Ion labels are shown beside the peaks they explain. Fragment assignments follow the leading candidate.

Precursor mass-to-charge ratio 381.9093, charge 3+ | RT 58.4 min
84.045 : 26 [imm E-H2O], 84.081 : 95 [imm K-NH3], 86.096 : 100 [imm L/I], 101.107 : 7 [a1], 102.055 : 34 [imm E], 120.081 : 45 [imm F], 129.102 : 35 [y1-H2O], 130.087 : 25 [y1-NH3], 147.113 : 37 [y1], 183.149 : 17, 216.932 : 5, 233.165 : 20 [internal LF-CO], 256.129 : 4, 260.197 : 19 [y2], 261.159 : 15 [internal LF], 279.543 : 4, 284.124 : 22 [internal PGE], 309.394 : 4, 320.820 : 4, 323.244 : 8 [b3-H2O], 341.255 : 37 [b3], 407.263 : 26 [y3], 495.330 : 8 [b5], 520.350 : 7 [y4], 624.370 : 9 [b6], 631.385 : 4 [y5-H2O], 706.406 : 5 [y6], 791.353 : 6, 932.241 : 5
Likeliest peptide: KLVPGELFLK, probability 99%
Modified residues: none
Theoretical neutral mass: 1142.7063 Da
Error: -0.2 ppm
Backbone bonds with an ion: 7 of 9
Source protein: Urease subunit alpha (ureA, P14916)
Residues the ladder does not order: K1-V3

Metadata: Sample conditions: organism: Helicobacter pylori. Enzymatic digestion was performed using trypsin.